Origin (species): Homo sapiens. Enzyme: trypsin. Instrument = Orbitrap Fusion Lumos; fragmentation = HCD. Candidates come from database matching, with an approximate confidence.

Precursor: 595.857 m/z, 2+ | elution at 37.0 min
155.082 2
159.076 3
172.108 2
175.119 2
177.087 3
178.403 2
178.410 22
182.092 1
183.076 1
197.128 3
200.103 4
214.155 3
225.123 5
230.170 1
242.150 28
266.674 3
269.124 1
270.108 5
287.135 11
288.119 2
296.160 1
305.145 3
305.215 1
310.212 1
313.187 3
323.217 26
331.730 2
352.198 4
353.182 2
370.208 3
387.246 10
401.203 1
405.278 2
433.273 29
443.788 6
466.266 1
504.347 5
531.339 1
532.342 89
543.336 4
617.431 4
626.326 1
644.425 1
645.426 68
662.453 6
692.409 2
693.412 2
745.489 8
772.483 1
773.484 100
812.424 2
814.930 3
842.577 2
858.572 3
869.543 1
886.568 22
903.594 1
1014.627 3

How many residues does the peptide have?
8 residues in total.

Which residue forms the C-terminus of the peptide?
Serine, written S.

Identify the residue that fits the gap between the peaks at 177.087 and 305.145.
Delta = 128.058; match: glutamine (Q) (residue mass 128.059).

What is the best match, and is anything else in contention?
[+304.2071]-QVLQLQAS
Match confidence: almost certain, 99%

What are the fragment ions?
159.076 → y2-H2O
172.108 → internal-QA-CO
177.087 → y2
200.103 → internal-QA
214.155 → internal-LQ-CO
242.150 → internal-LQ
287.135 → y3-H2O
288.119 → y3-NH3
305.145 → y3
305.215 → cleaved tag
313.187 → internal-LQA
370.208 → internal-QLQ
401.203 → y4-NH3
405.278 → a1
433.273 → b1
504.347 → a2
532.342 → b2
617.431 → a3
645.426 → b3
745.489 → a4
773.484 → b4
858.572 → a5
869.543 → b5-NH3
886.568 → b5
1014.627 → b6

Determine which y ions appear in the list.
y2 and y3.